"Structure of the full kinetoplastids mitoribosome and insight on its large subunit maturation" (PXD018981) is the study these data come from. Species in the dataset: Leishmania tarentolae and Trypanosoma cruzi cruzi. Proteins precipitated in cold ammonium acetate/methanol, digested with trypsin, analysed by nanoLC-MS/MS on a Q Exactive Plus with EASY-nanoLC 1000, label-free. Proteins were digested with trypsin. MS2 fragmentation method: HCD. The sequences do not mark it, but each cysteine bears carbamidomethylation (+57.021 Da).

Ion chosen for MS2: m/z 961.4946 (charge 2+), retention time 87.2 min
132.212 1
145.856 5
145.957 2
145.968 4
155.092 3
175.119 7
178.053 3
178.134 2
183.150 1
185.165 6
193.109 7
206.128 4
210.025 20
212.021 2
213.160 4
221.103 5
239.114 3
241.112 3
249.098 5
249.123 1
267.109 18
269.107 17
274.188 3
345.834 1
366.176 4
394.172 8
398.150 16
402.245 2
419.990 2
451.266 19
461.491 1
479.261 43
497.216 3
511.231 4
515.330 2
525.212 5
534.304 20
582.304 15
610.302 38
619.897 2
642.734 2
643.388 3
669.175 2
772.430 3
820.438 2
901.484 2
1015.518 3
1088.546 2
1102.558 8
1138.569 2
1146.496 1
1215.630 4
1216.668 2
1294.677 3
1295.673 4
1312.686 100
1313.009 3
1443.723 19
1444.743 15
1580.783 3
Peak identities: [(175.119, "y1"), (274.188, "y2"), (402.245, "y3"), (515.330, "y4"), (643.388, "y5"), (772.430, "y6"), (1015.518, "y8"), (1102.558, "y9"), (1215.630, "y10"), (1312.686, "y11"), (1443.723, "y12"), (1580.783, "y13"), (213.160, "b2"), (479.261, "b4"), (610.302, "b5"), (820.438, "b7"), (1294.677, "y11-H2O"), (185.165, "a2"), (451.266, "a4"), (582.304, "a5"), (239.114, "int EH-CO"), (241.112, "int HM-CO"), (249.098, "int EH-H2O"), (267.109, "int EH"), (269.107, "int HM"), (366.176, "int VEH"), (398.150, "int EHM"), (497.216, "int VEHM"), (1295.673, "y11-H2O M+1")]
Assignment: LVEHMPISNEEQLQVR (prob. 0.99)
Calculated monoisotopic mass: 1920.9727 Da
Error: +1.0 ppm
Backbone bonds with an ion: 13 of 15
Stretches of unproven order: L1-V2, N9-E10